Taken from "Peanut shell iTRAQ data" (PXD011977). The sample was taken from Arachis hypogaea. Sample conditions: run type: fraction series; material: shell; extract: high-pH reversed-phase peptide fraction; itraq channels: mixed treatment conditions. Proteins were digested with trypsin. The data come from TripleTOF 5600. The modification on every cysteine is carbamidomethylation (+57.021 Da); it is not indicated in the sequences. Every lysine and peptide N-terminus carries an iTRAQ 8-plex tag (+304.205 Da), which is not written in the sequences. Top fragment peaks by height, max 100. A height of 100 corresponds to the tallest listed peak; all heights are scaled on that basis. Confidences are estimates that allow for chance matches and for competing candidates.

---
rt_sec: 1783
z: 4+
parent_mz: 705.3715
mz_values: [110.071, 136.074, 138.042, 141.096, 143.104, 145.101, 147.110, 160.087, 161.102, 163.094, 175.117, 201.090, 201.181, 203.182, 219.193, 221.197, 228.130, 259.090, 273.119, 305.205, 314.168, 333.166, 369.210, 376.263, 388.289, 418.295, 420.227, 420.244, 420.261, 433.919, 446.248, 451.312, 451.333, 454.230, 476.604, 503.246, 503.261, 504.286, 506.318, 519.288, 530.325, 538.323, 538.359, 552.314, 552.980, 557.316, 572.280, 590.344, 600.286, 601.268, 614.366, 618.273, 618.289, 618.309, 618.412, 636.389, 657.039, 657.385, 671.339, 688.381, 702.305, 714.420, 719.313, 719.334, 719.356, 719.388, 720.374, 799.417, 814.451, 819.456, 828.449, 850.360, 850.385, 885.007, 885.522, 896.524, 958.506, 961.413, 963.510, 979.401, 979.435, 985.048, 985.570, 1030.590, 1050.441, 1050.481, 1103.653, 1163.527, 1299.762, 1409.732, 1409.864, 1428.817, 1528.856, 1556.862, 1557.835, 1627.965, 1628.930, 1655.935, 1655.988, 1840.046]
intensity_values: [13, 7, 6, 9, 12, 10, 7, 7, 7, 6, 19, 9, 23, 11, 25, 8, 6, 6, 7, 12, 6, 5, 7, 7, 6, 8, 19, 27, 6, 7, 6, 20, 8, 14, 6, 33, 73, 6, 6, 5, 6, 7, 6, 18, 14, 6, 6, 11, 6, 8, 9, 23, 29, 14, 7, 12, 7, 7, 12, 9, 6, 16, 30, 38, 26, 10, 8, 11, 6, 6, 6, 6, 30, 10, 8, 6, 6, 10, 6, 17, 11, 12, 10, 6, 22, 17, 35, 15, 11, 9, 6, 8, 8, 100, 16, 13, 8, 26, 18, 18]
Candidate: DHNKPVQEVIAEMTN[Deamidated]GGVDR, 0.98
Calculated mass: 2817.4541 Da | Matched intensity: 47% | Bonds covered: 14 of 19
Marked peaks:
110.071 H immonium
175.117 y1
273.119 y2-NH3
314.168 internal-IAE
420.244 b1
433.919 b6+++
454.230 internal-PVQE
476.604 b7+++
503.261 y5
552.314 b4++
590.344 b10+++
600.286 y6-H2O
601.268 y6-NH3
618.289 y6
657.039 b12+++
671.339 b3
702.305 y7-NH3
714.420 b7++
719.334 y7
819.456 b9-H2O++
850.360 y8
885.007 b10++
961.413 y9-H2O
979.401 y9
985.048 b12++
1050.441 y10
1103.653 b4
1163.527 y11
1299.762 b6
1409.732 p++
1528.856 a8
1556.862 b8
1655.935 b9
1840.046 b11